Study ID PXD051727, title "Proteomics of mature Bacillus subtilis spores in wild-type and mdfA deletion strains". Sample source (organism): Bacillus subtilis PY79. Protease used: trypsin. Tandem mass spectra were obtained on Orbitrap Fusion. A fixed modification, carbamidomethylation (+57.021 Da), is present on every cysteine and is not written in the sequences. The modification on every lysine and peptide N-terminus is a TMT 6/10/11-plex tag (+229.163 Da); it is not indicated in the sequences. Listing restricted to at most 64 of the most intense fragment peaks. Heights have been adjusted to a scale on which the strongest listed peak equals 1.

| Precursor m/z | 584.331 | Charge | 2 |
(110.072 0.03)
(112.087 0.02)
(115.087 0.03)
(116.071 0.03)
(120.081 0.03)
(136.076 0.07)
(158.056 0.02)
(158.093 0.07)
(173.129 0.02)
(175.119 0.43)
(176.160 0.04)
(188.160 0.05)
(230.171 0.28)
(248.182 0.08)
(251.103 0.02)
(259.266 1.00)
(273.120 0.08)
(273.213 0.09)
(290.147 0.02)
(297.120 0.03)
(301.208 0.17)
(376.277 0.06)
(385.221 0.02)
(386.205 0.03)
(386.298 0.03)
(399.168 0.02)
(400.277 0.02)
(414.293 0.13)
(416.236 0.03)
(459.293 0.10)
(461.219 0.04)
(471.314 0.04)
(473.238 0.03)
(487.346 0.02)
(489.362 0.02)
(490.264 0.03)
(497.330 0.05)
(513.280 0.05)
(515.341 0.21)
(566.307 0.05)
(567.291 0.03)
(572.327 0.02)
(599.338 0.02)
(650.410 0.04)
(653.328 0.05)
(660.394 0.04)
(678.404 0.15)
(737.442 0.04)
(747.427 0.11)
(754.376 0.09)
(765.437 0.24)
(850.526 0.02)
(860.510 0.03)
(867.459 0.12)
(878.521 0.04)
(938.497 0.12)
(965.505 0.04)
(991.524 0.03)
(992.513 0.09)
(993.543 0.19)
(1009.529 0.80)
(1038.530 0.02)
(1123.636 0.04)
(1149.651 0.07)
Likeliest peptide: ALTYSLDR (confidence 99%)
Modifications: only the fixed ones | Chemical formula: C49[13C]4H87N12[15N]O16 | Calculated monoisotopic mass: 1166.6498 Da | Matched intensity: 49% | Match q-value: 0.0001 | Protein: Oligopeptide-binding protein OppA (oppA, P24141) | Precursor neutral mass: 1166.647 Da | Order not fixed by the main ion series: none
Explained peaks: 175.119: y1, 230.171: cleaved tag, 765.437: b5, 515.341: b3, 993.543: b7, 301.208: b1, 678.404: b4, 414.293: b2, 867.459: y7, 747.427: b5-H2O, 754.376: y6, 273.213: a1, 273.120: y2-NH3, 136.076: immonium Y, 158.093: y1-NH3, 653.328: y5, 497.330: b3-H2O, 737.442: a5, 660.394: b4-H2O, 650.410: a4, 878.521: b6, 386.298: a2, 860.510: b6-H2O, 386.205: y3-NH3, 473.238: y4-NH3, 490.264: y4, 385.221: y3-H2O, 112.087: immonium R-NH3, 850.526: a6, 487.346: a3, 290.147: y2, 251.103: internal-YS